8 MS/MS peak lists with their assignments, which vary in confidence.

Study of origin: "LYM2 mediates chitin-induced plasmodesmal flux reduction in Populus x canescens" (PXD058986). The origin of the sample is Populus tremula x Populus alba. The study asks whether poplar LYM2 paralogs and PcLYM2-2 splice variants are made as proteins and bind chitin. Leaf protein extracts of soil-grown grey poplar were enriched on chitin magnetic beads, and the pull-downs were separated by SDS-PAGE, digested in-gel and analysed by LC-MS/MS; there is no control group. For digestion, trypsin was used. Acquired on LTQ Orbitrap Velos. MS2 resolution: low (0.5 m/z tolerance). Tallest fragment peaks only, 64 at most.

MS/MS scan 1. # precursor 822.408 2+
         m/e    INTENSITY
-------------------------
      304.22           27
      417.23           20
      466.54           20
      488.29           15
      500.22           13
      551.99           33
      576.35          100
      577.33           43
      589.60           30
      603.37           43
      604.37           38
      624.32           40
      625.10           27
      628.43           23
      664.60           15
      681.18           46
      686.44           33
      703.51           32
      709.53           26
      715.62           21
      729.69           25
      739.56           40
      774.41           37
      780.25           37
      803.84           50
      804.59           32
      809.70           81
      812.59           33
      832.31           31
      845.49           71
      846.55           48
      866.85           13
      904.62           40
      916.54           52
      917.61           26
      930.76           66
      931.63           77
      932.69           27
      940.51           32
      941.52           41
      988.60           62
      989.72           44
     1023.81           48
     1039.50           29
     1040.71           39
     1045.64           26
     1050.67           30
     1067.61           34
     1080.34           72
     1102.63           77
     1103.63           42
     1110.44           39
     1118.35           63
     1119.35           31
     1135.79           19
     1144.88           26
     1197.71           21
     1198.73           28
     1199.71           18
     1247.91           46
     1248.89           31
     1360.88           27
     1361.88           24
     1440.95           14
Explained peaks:
941.52,y8
1040.71,y9 +V
1198.73,y11 +SA
703.51,b7
904.62,b9 +NS
1067.61,b10 +Y
1440.95,b13 or y13-H2O
1199.71,y11 iso1
Best candidate: NAFLSAVNSYPQ[Deamidated]FGK
Estimated confidence: 0.40
Other contenders: NAFLSAVNSYPQFGK as its M+1 isotope (0.25); DAFLSAVNSYPQFGK (0.15); NAFLSAVN[Deamidated]SYPQFGK (0.15)

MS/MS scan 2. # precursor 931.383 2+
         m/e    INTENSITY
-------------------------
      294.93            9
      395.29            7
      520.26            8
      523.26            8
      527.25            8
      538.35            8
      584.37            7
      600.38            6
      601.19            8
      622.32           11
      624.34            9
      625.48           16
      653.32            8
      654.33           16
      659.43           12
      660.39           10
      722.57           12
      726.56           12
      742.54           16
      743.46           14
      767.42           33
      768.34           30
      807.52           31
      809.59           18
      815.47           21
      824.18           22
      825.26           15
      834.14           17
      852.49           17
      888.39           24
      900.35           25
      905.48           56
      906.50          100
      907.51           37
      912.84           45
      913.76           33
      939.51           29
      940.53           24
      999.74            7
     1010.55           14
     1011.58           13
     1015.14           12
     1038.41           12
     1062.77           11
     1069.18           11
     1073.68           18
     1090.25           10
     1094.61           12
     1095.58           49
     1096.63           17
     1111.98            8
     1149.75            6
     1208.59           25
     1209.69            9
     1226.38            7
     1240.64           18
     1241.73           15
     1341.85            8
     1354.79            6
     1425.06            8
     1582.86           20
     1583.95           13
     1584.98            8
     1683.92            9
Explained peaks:
622.32,y5
852.49,y7 +TE
939.51,y8 +S
1038.41,y9 +V
1095.58,y10 +G
1208.59,y11 +L
654.33,b5
767.42,b6 +L
1010.55,b9 +GVS
1240.64,b11 +TE
1354.79,b12 +N
1582.86,b14 +N[Deamidated]L
1683.92,b15 +T
807.52,b7-NH3
905.48,b8-H2O
906.50,b8-NH3
1094.61,b10-NH3
907.51,b8-NH3 iso1
1096.63,y10 iso1
1209.69,y11 iso1
1241.73,b11 iso1
1583.95,b14 iso1
Best candidate: DYC[Carbamidomethyl]SQLGVSTENN[Deamidated]LTC[Carbamidomethyl]
Estimated confidence: 0.80
Other contenders: DYC[Carbamidomethyl]SQLGVSTEN[Deamidated]NLTC[Carbamidomethyl] (0.15)
The fragments leave the site open.

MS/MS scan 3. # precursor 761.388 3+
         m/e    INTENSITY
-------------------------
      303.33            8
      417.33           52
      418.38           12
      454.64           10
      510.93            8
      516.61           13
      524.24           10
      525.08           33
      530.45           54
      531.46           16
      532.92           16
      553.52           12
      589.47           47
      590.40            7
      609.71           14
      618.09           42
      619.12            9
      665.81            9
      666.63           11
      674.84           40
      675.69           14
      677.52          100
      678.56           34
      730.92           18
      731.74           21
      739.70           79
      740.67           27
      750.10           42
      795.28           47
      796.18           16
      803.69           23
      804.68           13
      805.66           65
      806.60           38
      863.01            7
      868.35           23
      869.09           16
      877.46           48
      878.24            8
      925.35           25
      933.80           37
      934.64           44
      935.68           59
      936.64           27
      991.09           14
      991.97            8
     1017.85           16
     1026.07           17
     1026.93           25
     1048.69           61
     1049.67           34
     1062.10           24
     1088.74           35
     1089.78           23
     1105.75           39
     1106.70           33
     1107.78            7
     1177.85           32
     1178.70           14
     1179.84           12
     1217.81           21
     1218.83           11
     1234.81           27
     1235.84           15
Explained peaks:
731.74,y6
532.92,y9^2 +EGF
1177.85,y10 +I
589.47,y10^2
1234.81,y11 +G
618.09,y11^2
1048.69,b8
1105.75,b9 +G
553.52,b9^2
935.68,y8 or b7
1049.67,b8 iso1
1106.70,b9 iso1
1178.70,y10 iso1
1235.84,y11 iso1
Best candidate: M[Oxidation]MWLIDELGIEGFRSE[Methyl]VVK
Estimated confidence: 0.10
Other contenders: MM[Oxidation]WLIDELGIEGFR[Methyl]SEVVK (0.10); M[Oxidation]MWLIDELGIEGFR[Methyl]SEVVK (0.05)
The fragments leave the site open.

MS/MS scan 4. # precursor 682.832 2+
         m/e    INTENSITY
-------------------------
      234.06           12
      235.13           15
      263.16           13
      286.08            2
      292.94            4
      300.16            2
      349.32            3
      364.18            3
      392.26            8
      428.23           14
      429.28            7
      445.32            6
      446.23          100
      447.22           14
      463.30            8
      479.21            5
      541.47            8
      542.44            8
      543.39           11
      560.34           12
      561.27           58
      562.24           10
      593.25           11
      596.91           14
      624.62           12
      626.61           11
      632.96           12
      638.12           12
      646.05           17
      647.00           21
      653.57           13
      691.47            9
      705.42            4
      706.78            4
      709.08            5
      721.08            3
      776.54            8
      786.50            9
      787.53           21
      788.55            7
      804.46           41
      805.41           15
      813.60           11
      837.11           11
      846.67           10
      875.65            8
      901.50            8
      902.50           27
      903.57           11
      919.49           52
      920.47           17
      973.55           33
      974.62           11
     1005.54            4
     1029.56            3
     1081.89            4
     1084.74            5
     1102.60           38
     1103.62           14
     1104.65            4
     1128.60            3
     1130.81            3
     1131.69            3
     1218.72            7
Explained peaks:
234.06,y2 +SK
349.32,y3 +N[Deamidated]
446.23,y4 +P
561.27,y5 +D
787.53,y7 +LL
902.50,y8 +D
973.55,y9 +A
1102.60,y10 +E
263.16,b2 +VY
392.26,b3 +E
463.30,b4 +A
691.47,b6 +DL
804.46,b7 +L
919.49,b8 +D
1131.69,b10 +PN[Deamidated]
1218.72,b11 +S
428.23,y4-H2O
445.32,b4-H2O
560.34,b5-H2O
786.50,b7-H2O
901.50,b8-H2O
235.13,a2
364.18,a3
447.22,y4 iso1
562.24,y5 iso1
788.55,y7 iso1
805.41,b7 iso1
903.57,y8 iso1
920.47,b8 iso1
974.62,y9 iso1
1103.62,y10 iso1
Best candidate: VYEADLLDPN[Deamidated]SK
Estimated confidence: 0.95
Other contenders: none close
Chemical formula: C60H93N13O23 | Monoisotopic mass: 1363.6507 Da | Matched intensity: 70% | Cleavages seen: 10 of 11 | Order taken from the database: V1-Y2

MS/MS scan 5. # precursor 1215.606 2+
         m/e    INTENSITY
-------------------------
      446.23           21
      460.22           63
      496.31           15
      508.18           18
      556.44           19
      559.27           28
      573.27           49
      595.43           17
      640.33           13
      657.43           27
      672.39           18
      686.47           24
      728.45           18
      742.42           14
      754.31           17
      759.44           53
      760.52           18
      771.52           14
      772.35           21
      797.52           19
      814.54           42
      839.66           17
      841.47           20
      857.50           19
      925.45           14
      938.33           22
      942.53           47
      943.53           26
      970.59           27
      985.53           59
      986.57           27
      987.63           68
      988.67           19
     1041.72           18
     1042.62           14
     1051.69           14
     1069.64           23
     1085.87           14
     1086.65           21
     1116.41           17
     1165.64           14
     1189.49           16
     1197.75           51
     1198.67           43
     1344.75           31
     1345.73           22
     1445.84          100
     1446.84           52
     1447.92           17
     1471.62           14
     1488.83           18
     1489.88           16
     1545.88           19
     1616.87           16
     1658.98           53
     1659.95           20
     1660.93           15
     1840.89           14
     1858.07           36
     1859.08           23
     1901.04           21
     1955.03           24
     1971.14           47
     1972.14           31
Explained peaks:
460.22,y4
573.27,y5 +L
686.47,y6 +L
814.54,y7 +Q
942.53,y8 +Q
1041.72,y9 +V
1344.75,y11 +C[Propionamide]E
1445.84,y12 +T
1658.98,y14 +NV
772.35,b7
985.53,b9 +NV
1086.65,b10 +T
1488.83,b13 +C[Propionamide]EV
1616.87,b14 +Q
1858.07,b16 +QL
1971.14,b17 +L
556.44,y5-NH3
797.52,y7-NH3
754.31,b7-H2O
1069.64,b10-NH3
1471.62,b13-NH3
1840.89,b16-NH3
943.53,y8 iso1
986.57,b9 iso1
1042.62,y9 iso1
1345.73,y11 iso1
1446.84,y12 iso1
1489.88,b13 iso1
1659.95,y14 iso1
1859.08,b16 iso1
1972.14,b17 iso1
Best candidate: DTVSQQINVTC[Propionamide]EVQQLLGNNR
Estimated confidence: 0.35
Other contenders: none close

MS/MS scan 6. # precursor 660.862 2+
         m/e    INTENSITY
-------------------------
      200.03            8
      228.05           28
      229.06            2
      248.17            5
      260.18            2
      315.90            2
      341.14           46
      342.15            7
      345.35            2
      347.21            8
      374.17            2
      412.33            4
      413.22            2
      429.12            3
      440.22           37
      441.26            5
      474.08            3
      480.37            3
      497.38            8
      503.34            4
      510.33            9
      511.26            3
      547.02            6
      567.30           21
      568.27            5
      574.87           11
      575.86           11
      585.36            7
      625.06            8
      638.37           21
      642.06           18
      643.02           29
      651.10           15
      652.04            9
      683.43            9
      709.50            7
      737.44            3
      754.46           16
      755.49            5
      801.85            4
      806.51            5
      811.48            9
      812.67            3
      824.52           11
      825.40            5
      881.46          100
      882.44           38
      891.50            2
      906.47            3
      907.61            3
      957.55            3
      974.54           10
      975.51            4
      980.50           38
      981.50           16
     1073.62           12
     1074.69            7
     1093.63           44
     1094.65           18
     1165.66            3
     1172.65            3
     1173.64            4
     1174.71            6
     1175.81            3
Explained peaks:
248.17,y2 +TK
347.21,y3 +V
510.33,y4 +Y
567.30,y5 +G
638.37,y6 +A
709.50,y7 +A
824.52,y8 +D
881.46,y9 +G
980.50,y10 +V
1093.63,y11 +L
228.05,b2 +[Carbamidomethyl]-VA
341.14,b3 +L
440.22,b4 +V
497.38,b5 +G
683.43,b7 +DA
754.46,b8 +A
811.48,b9 +G
974.54,b10 +Y
1073.62,b11 +V
1174.71,b12 +T
806.51,y8-H2O
737.44,b8-NH3
957.55,b10-NH3
412.33,a4
511.26,y4 iso1
568.27,y5 iso1
755.49,b8 iso1
812.67,b9 iso1
825.40,y8 iso1
882.44,y9 iso1
975.51,b10 iso1
981.50,y10 iso1
1074.69,b11 iso1
1094.65,y11 iso1
1175.81,b12 iso1
Best candidate: [Carbamidomethyl]-VALVGDAAGYVTK
Estimated confidence: 0.70
Other contenders: none close

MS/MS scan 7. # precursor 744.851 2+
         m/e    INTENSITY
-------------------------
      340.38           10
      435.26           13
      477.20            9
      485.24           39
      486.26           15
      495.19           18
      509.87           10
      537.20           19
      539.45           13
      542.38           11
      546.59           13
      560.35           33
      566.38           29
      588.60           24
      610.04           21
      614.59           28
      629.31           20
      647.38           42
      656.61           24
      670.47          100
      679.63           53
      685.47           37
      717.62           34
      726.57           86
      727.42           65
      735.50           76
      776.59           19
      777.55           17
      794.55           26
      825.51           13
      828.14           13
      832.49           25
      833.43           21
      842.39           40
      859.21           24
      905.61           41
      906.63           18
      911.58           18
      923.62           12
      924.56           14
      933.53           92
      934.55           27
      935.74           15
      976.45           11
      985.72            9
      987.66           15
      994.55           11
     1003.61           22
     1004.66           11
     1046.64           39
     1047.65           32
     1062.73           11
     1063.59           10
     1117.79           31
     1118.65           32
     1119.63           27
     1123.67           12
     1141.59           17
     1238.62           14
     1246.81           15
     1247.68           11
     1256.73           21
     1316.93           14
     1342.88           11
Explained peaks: no ion series assigned
Best candidate: unassigned

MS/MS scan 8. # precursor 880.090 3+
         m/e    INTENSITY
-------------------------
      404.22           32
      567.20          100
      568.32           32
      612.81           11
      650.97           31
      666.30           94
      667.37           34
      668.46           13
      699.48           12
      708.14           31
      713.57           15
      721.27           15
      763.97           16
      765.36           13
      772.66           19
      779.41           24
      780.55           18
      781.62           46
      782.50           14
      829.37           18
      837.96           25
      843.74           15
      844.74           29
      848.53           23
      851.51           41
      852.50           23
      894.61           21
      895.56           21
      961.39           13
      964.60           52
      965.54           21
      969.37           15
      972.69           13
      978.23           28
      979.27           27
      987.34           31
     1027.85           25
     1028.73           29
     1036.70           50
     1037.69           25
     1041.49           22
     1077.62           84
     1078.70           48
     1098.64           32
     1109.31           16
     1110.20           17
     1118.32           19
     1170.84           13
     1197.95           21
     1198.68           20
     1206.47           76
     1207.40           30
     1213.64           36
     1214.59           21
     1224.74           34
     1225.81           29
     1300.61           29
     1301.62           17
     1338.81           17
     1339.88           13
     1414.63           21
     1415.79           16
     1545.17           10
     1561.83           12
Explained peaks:
404.22,y4
567.20,y5 +Y
666.30,y6 +V
779.41,y7 +I
1041.49,y9 +M[Oxidation]D
1098.64,y10 +G
1213.64,y11 +N[Deamidated]
1300.61,y12 +S
650.97,y12^2
1414.63,y13 +N
708.14,y13^2
1561.83,y14 +F
781.62,y14^2
837.96,y15^2 +L
972.69,y18^2 +GVL
1170.84,y22^2
1206.47,y23^2 +A
851.51,b9
964.60,b10 +L
1077.62,b11 +L
1224.74,b12 +F
612.81,b12^2
1338.81,b13 +N
713.57,b14^2 +S
987.34,b19^2
1036.70,b20^2 +V
1118.32,b21^2 +Y
978.23,b19-H2O^2
1109.31,b21-H2O^2
894.61,y16^2 or y8
568.32,y5 iso1
667.37,y6 iso1
852.50,b9 iso1
965.54,b10 iso1
1078.70,b11 iso1
1214.59,y11 iso1
1225.81,b12 iso1
1301.62,y12 iso1
1339.88,b13 iso1
1415.79,y13 iso1
Best candidate: VQAGTTHGVLLFNSN[Deamidated]GM[Oxidation]DIVYGGDR
Estimated confidence: 0.95
Other contenders: none close
Chemical formula: C113H176N32O39S | Monoisotopic mass: 2637.2493 Da | Matched intensity: 74% | Cleavages seen: 15 of 24 | Protein: alpha-glucosidase (POPTR_011G154200, A0A2K1YKU4) | Order taken from the database: V1-Q2, G4-H7, G8-V9, M17-D18, G22-R25